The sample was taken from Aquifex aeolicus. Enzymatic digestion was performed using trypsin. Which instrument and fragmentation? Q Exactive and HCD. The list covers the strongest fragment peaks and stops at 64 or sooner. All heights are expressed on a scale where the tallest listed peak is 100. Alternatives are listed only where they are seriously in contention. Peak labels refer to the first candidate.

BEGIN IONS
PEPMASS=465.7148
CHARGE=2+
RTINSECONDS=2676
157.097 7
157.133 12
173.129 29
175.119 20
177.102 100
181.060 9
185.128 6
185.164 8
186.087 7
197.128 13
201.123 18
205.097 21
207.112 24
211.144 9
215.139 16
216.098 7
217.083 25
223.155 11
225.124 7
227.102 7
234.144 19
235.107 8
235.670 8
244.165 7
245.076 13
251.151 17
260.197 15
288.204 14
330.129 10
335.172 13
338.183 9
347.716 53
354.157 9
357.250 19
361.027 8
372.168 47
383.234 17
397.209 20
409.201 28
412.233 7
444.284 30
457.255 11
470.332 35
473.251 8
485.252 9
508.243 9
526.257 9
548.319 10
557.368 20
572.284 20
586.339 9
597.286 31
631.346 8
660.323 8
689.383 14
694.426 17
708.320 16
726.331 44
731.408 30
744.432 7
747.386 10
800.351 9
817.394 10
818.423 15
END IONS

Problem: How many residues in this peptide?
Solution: Number of residues: 8.

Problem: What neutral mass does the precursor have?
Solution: 929.415 Da [(m/z − 1.00728) × 2].

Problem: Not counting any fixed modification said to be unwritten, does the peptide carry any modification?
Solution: No modification to report.

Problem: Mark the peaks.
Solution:
234.144 → y2
397.209 → y3
526.257 → y4
597.286 → y5
726.331 → y6
205.097 → b2
508.243 → y4-18
708.320 → y6-18
177.102 → a2
330.129 → int EAE

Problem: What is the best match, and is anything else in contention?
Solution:
* GFEAEYSK, firm

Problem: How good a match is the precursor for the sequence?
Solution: Calc. m/z 465.7138, error +2.1 ppm.